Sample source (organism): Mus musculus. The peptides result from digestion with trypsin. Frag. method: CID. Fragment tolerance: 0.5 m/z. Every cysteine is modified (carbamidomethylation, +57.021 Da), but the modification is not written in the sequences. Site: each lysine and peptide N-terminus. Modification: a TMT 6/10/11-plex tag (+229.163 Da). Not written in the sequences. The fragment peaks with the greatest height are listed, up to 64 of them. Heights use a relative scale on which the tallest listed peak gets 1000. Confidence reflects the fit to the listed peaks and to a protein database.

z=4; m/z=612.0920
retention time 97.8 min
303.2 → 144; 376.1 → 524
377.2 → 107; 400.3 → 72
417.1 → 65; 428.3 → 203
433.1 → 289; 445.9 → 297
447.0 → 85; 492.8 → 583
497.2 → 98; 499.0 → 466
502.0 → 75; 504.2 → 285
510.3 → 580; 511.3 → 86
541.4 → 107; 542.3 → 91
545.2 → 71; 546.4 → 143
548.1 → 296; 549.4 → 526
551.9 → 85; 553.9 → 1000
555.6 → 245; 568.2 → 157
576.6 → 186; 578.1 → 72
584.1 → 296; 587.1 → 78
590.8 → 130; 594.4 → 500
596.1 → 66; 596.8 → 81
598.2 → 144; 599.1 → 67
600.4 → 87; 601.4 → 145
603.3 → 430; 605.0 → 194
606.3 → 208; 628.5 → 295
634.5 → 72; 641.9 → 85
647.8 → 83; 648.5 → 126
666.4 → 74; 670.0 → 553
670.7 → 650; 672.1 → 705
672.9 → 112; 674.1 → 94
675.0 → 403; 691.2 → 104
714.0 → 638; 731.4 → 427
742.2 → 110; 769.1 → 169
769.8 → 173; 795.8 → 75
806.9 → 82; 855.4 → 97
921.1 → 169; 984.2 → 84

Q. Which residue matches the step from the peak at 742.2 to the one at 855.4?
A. Here the gap is 113.2, a match for leucine or isoleucine (L/I) with its residue mass of 113.1.

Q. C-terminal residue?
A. K, that is, lysine.

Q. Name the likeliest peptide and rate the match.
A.
1) AQLAELELELSEGDITQK, 0.99

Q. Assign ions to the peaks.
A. 553.9 (y8++) | 670.7 (b10++) | 714.0 (b11++) | 510.3 (y7++) | 376.1 (y1+) | 731.4 (y11++) | 675.0 (y10++) | 445.9 (y6++) | 504.2 (y2+) | 921.1 (b15++) | 303.2 (y3++) | 742.2 (b5+) | 377.2 (y1+ 13C) | 855.4 (b6+) | 806.9 (b13++) | 587.1 (y3-H2O+) | 795.8 (y12++) | 596.1 (b4-NH3+) | 417.1 (y5++)

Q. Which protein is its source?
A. Disco-interacting protein 2 homolog B (Dip2b, Q3UH60), residues 22 to 39.

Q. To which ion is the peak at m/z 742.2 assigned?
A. At m/z 742.2: b5+, corresponding to the first 5 residues (AQLAE), charge 1+.

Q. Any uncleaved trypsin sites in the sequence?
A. No.